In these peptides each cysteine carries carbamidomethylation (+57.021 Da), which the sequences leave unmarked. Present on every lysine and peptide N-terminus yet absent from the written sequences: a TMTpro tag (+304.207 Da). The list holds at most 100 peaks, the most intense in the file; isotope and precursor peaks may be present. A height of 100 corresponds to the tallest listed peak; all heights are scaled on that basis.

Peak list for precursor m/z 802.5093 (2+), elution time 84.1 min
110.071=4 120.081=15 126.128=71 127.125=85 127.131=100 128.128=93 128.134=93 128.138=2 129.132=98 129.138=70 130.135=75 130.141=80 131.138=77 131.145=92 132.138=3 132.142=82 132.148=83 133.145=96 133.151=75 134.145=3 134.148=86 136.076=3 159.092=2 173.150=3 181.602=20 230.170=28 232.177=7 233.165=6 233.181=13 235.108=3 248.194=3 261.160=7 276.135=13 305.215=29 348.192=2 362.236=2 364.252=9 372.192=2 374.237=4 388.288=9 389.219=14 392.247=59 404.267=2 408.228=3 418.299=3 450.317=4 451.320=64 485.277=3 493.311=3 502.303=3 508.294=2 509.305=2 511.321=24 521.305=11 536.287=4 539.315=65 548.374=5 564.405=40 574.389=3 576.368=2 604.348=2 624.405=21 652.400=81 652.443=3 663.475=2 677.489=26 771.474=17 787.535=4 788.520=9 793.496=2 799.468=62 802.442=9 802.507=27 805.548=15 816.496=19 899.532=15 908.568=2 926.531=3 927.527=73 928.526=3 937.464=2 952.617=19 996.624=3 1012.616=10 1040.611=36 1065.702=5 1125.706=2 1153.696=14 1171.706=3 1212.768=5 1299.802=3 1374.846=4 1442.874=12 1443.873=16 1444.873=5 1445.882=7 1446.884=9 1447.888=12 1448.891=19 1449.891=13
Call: SFLFQLLK, probability 99%
Explained intensity: 88%
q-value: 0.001
Observed mass: 1603.004 Da
Annotation: [(451.320, "y1"), (564.405, "y2"), (677.489, "y3"), (805.548, "y4"), (952.617, "y5"), (1065.702, "y6"), (1212.768, "y7"), (392.247, "b1"), (539.315, "b2"), (652.400, "b3"), (799.468, "b4"), (927.527, "b5"), (1040.611, "b6"), (1153.696, "b7"), (787.535, "y4-H2O"), (788.520, "y4-NH3"), (521.305, "b2-H2O"), (364.252, "a1"), (511.321, "a2"), (624.405, "a3"), (771.474, "a4"), (899.532, "a5"), (1012.616, "a6"), (1125.706, "a7"), (793.496, "precursor-H2O++"), (802.507, "precursor++"), (233.165, "int. FL-CO"), (261.160, "int. FL"), (276.135, "int. FQ"), (389.219, "int. LFQ"), (408.228, "int. FLF"), (502.303, "int. LFQL"), (536.287, "int. FLFQ"), (120.081, "imm(F)"), (305.215, "cleaved tag"), (126.128, "reporter ion"), (127.125, "reporter ion"), (127.131, "reporter ion"), (128.128, "reporter ion"), (128.134, "reporter ion"), (128.138, "reporter ion"), (129.132, "reporter ion"), (129.138, "reporter ion"), (130.135, "reporter ion"), (130.141, "reporter ion"), (131.138, "reporter ion"), (131.145, "reporter ion"), (132.138, "reporter ion"), (132.142, "reporter ion"), (132.148, "reporter ion"), (133.145, "reporter ion"), (133.151, "reporter ion"), (134.145, "reporter ion"), (134.148, "reporter ion"), (928.526, "b5 iso1")]

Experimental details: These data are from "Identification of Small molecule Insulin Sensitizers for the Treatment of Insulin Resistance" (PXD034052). The origin of the sample is Mus musculus. The sample: multiplex: pooled TMTpro-16plex channels of mixed experimental conditions. Peptides were generated by digestion with trypsin. The instrument was Orbitrap Eclipse, and the fragmentation method was HCD.